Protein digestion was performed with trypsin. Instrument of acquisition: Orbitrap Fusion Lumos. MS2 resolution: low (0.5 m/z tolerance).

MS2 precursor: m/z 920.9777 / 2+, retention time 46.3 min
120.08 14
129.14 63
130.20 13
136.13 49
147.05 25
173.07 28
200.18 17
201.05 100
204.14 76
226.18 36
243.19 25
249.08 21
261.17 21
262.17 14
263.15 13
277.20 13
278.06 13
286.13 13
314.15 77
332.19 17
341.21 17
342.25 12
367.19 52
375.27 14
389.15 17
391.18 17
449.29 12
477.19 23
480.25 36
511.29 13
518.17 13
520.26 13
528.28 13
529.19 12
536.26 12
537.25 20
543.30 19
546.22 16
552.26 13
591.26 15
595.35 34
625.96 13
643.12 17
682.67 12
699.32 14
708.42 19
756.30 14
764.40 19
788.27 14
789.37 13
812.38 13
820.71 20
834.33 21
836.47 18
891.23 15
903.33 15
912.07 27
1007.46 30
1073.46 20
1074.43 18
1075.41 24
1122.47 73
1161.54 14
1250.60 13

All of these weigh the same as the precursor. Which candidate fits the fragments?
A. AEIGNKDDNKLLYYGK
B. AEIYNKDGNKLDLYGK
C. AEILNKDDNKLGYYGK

(B)
In terms of matched b and y ions, the counts are 10 for A, 20 for B and 8 for C.

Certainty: very strong
Peaks accounted for: 129.14 y1-H2O; 136.13 Imm-Y; 147.05 y1; 173.07 a2; 201.05 b2; 204.14 y2; 286.13 a3; 314.15 b3; 367.19 y3; 449.29 a4; 477.19 b4; 480.25 y4; 591.26 b5; 595.35 y5; 625.96 y11++; 708.42 y6; 764.40 y13++; 834.33 b7; 836.47 y7; 912.07 prec-H2O++; 1007.46 y9; 1122.47 y10; 1250.60 y11